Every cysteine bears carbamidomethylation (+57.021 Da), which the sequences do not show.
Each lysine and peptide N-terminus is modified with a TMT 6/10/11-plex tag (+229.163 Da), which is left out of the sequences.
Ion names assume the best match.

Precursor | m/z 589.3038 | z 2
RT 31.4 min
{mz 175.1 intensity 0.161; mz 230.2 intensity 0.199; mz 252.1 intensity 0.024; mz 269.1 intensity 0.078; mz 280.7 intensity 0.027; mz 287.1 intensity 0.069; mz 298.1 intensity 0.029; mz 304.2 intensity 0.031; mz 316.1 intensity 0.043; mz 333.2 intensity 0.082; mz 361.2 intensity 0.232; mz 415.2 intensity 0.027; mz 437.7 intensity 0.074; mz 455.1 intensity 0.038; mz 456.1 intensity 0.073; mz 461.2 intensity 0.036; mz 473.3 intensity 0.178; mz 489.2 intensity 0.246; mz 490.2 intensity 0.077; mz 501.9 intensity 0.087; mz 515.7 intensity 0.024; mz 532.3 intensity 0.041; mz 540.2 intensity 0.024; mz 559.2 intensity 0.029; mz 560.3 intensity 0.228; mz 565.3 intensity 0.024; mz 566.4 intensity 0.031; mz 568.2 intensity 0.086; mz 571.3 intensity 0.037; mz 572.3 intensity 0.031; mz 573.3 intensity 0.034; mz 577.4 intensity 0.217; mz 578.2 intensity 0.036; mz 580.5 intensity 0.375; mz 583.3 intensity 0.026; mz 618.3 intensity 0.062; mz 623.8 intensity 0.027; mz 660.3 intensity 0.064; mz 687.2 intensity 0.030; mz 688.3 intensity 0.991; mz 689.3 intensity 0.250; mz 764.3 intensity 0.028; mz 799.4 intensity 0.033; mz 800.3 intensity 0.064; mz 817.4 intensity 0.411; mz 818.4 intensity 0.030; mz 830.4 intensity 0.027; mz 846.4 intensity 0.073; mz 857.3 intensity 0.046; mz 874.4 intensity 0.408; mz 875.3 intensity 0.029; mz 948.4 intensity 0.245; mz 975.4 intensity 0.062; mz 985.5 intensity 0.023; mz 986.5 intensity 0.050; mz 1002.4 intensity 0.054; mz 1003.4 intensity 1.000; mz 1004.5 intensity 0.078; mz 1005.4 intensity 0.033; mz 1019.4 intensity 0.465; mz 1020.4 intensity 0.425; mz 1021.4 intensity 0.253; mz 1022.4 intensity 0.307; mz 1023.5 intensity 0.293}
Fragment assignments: 175.1 y1 +R, 304.2 y2 +E, 490.2 y3 +W, 618.3 y4 +Q, 689.3 y5 +A, 817.4 y6 +Q, 361.2 b1 +M, 489.2 b2 +Q, 560.3 b3 +A, 688.3 b4 +Q, 874.4 b5 +W, 1003.4 b6 +E, 287.1 y2-NH3, 473.3 y3-NH3, 799.4 y6-H2O, 800.3 y6-NH3, 857.3 b5-NH3, 985.5 b6-H2O, 986.5 b6-NH3, 333.2 a1, 461.2 a2, 532.3 a3, 660.3 a4, 846.4 a5, 580.5 precursor-H2O²⁺, 818.4 y6 isotope, 875.3 b5 isotope, 1004.5 b6 isotope
Ranked matches:
#1 MQAQWER: 99%
Modifications: only the fixed ones | Elemental formula: C48[13C]4H81N14[15N]O14S | Bond coverage: 6 of 6 | Protein: Scaffold attachment factor B1 (SAFB, Q15424) | Residues: 633-639 | Protein's organism: Homo sapiens | Measured neutral mass: 1176.593 Da

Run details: Organism: Homo sapiens. The sample: run type: fraction series; strain: Jurkat; material: cells; health: T-cell acute lymphoblastic leukemia cell line; time: 4 hours; tmt channels: vehicle (DMSO) x3, ALV1 1 µM, ALV2 1 µM; fraction: 6. The digesting enzyme was trypsin. Peptides were fragmented with CID and the spectra were recorded on Orbitrap Fusion Lumos. The fragment scans are low resolution (about ±0.5 m/z).